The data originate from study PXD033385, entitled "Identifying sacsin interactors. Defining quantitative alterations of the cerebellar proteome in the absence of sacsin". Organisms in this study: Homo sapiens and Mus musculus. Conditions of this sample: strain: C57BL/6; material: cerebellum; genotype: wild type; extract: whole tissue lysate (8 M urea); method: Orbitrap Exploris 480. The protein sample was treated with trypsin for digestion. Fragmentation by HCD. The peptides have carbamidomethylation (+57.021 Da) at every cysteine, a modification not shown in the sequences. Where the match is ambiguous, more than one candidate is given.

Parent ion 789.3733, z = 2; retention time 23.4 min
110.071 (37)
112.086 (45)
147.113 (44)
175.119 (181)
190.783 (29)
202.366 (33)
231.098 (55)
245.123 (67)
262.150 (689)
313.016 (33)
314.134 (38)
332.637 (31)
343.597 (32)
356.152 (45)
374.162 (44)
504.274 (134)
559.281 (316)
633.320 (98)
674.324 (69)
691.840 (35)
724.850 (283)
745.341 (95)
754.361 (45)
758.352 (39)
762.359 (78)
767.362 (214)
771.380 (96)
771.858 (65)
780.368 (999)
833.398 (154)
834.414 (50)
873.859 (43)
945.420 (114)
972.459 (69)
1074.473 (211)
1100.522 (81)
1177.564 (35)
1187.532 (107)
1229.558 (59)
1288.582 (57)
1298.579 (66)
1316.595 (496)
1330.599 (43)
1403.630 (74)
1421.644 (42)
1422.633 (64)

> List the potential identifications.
{"ETTEQRAEELESR": "99%"}

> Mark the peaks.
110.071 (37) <?>
112.086 (45) <immonium R-NH3>
147.113 (44) <?>
175.119 (181) <y1>
190.783 (29) <?>
202.366 (33) <?>
231.098 (55) <b2>
245.123 (67) <y2-NH3>
262.150 (689) <y2>
313.016 (33) <?>
314.134 (38) <b3-H2O>
332.637 (31) <?>
343.597 (32) <?>
356.152 (45) <?>
374.162 (44) <y3-NH3>
504.274 (134) <y4>
559.281 (316) <y9++>
633.320 (98) <y5>
674.324 (69) <y11++>
691.840 (35) <?>
724.850 (283) <y12++>
745.341 (95) <b6>
754.361 (45) <?>
758.352 (39) <?>
762.359 (78) <y6>
767.362 (214) <?>
771.380 (96) <?>
771.858 (65) <?>
780.368 (999) <parent-H2O++>
833.398 (154) <y7>
834.414 (50) <?>
873.859 (43) <?>
945.420 (114) <b8>
972.459 (69) <y8-NH3>
1074.473 (211) <b9>
1100.522 (81) <y9-NH3>
1177.564 (35) <?>
1187.532 (107) <b10>
1229.558 (59) <y10-NH3>
1288.582 (57) <?>
1298.579 (66) <b11-H2O>
1316.595 (496) <b11>
1330.599 (43) <y11-NH3>
1403.630 (74) <b12>
1421.644 (42) <?>
1422.633 (64) <?>

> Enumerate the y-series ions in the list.
y1, y2, y4, y5, y6, y7, y9, y11 and y12.

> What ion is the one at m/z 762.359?
Identity of m/z 762.359: y6 - the last 6 residues (EELESR), charge 1+.

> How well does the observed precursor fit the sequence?
m/z calculated: 789.3737. Resulting error: -0.5 ppm.